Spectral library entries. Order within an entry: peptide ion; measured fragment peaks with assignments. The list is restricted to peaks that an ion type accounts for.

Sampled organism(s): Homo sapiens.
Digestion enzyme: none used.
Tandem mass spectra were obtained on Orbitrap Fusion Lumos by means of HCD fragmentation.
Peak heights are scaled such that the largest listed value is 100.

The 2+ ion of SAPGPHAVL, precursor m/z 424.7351
-----
{110.0714, 2} = immonium H
{131.0816, 77} = a2
{132.1020, 20} = y1
{159.0765, 30} = b2
{231.1702, 12} = y2
{252.1346, 3} = internal-PGP
{292.1410, 3} = internal-GPH
{306.1553, 4} = internal-PHA
{345.7001, 100} = y7^2
{363.1777, 7} = internal-GPHA
{389.1934, 27} = internal-PGPH
{405.2235, 6} = internal-PHAV
{439.2673, 4} = y4
{460.2302, 94} = internal-PGPHA
{536.3190, 10} = y5
{559.2986, 56} = internal-PGPHAV
{593.3401, 13} = y6
{690.3935, 59} = y7
-----
Assignment confidence: firm

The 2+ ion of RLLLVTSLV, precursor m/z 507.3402
-----
{118.0862, 18} = y1
{173.1288, 13} = internal-VT-CO
{201.1232, 5} = internal-VT
{231.1704, 20} = y2
{298.2177, 10} = b5^2
{339.7373, 12} = b6-H2O^2
{383.2514, 16} = b7-H2O^2
{383.2769, 4} = b3
{419.2527, 3} = y4
{496.3603, 54} = b4
{567.4349, 5} = a5
{595.4302, 31} = b5
{678.4665, 20} = b6-H2O
{696.4766, 15} = b6
{755.5146, 9} = a7
{765.4979, 89} = b7-H2O
{783.5086, 100} = b7
{868.5984, 24} = a8
{896.5922, 41} = b8
-----
Assignment confidence: firm

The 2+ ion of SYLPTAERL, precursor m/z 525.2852
-----
{132.1017, 4} = y1
{136.0757, 35} = immonium Y
{171.1127, 4} = internal-PT-CO
{199.1076, 7} = internal-PT
{223.1076, 45} = a2
{251.1025, 42} = b2
{270.1448, 2} = internal-PTA
{343.6949, 23} = y6^2
{364.1870, 3} = b3
{488.2831, 6} = y4
{589.3304, 11} = y5
{669.3611, 3} = y6-NH3
{686.3831, 100} = y6
{799.4673, 14} = y7
-----
Assignment confidence: firm

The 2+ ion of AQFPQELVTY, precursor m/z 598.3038
-----
{120.0808, 11} = immonium F
{136.0758, 27} = immonium Y
{173.1284, 6} = internal-VT-CO
{182.0812, 69} = y1
{183.0764, 14} = b2-NH3
{185.1648, 4} = internal-LV-CO
{200.1030, 41} = b2
{201.1234, 10} = internal-VT
{213.1597, 4} = internal-LV
{226.1185, 19} = internal-PQ
{265.1183, 11} = y2-H2O
{283.1287, 100} = y2
{347.1706, 13} = b3
{355.1611, 42} = internal-PQE
{364.1873, 3} = y3-H2O
{373.1880, 5} = internal-QFP
{468.2454, 37} = internal-PQEL
{477.2718, 3} = y4-H2O
{502.2291, 10} = internal-FPQE
{567.3135, 21} = internal-PQELV
{572.2798, 4} = b5
{668.3617, 6} = internal-PQELVT
{683.3130, 3} = b6-H2O
{701.3257, 23} = b6
{786.4174, 5} = a7
{796.3990, 3} = b7-H2O
{797.3796, 4} = b7-NH3
{814.4094, 26} = b7
{831.4233, 6} = y7-H2O
{849.4385, 5} = y7
{885.4841, 5} = a8
{913.4786, 13} = b8
{978.4883, 4} = y8-H2O
{996.5042, 4} = y8
-----
Assignment confidence: firm